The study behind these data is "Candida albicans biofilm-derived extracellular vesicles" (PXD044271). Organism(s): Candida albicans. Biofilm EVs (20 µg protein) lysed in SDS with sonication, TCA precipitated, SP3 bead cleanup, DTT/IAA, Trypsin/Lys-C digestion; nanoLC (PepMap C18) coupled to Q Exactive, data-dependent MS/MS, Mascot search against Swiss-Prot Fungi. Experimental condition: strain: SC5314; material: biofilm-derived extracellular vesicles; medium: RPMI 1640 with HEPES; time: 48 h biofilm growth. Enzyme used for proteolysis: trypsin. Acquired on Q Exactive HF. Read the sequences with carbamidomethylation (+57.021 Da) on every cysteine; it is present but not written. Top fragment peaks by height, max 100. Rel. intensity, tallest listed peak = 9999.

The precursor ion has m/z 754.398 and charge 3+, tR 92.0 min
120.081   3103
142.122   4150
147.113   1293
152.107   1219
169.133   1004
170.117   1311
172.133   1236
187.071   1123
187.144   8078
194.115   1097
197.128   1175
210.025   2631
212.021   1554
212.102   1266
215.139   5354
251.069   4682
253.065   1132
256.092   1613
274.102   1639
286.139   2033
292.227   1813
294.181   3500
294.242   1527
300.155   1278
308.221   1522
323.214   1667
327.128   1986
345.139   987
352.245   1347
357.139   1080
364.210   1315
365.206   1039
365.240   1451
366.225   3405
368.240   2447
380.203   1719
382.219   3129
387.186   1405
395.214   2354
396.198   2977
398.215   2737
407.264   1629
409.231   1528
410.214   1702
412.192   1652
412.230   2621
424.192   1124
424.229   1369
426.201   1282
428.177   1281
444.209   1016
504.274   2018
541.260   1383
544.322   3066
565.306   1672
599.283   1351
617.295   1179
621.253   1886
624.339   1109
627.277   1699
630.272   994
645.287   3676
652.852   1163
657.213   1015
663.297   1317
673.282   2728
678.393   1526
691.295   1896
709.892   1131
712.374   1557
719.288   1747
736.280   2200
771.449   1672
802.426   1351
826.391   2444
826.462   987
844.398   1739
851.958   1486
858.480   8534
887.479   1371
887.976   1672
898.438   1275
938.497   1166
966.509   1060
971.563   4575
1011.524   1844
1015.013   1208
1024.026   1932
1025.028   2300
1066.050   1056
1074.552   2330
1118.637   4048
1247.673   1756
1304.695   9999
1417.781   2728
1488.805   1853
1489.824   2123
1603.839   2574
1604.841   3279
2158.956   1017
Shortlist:
1) LTDGTAVDALGEFLSNLHIFK [99%]
Modified residues: none; Elemental formula: C103H161N25O32; Calculated monoisotopic mass: 2260.1739 Da; Explained intensity: 49%; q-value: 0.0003; Source protein: Dipeptidyl peptidase 3 (CAALFM_C603960WA, A0A1D8PQB4); Position in protein: 606-626; Measured neutral mass: 2260.172 Da
Peak annotations:
F immonium 120.081
y1 147.113
DA internal 187.071
a2 187.144
b2-18 197.128
b2 215.139
TDG-18 internal 256.092
TDG internal 274.102
AVD internal 286.139
y2 294.181
DAL internal 300.155
DGTA internal 345.139
b4 387.186
HIF internal 398.215
y3 407.264
b6-18 541.260
y4 544.322
y10(2+) 624.339
y11(2+) 652.852
y6 771.449
y14(2+) 802.426
b9-18 826.391
b9 844.398
y15(2+) 851.958
y7 858.480
y16(2+) 887.479
y16(2+)+i 887.976
y18(2+) 966.509
y8 971.563
y19-18(2+) 1015.013
y19(2+) 1024.026
y20(2+) 1074.552
y9 1118.637
y10 1247.673
y11 1304.695
y12 1417.781
y13 1488.805
y14 1603.839
y14+i 1604.841